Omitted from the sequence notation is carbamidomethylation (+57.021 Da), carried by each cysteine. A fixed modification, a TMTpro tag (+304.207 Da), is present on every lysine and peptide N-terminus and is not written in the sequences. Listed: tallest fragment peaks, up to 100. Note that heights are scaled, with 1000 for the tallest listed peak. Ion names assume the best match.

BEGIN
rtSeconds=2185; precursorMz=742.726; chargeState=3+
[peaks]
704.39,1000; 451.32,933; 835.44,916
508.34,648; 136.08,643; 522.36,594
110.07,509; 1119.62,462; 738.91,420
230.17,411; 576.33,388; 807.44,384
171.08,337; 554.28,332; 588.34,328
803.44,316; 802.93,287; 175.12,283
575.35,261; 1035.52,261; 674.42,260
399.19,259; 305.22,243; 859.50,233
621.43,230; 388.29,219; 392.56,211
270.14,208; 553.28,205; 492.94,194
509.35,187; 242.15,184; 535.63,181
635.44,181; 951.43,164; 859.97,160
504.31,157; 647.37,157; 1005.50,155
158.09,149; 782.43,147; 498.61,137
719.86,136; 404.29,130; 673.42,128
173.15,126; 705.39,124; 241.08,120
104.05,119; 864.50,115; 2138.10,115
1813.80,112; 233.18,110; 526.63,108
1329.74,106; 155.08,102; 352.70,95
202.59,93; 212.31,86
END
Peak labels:
104.05,immonium M
305.22,cleaved tag
399.19,int P[+15.9949]GVE
404.29,b1
451.32,y1
522.36,y2
576.33,b3
635.44,y3
647.37,b4
704.39,b5
807.44,a6
835.44,b6
864.50,y5
1005.50,b8
ID: VGDAGMP[+15.9949]GVEENDLAK
Probability correct: 60%
Lower-ranked matches: VGDAGM[+15.9949]PGVEENDLAK (confidence 40%)
These differ only in where the modification sits.
From protein: Protein GOLM2 (Golm2, Q6P2L7)
Position in protein: 245-260

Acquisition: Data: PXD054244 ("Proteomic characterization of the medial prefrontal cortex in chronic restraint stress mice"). Sample from Mus musculus. Conditions of this sample: material: medial prefrontal cortex. Digestion enzyme: trypsin. Instrument for these spectra: Orbitrap Fusion Lumos.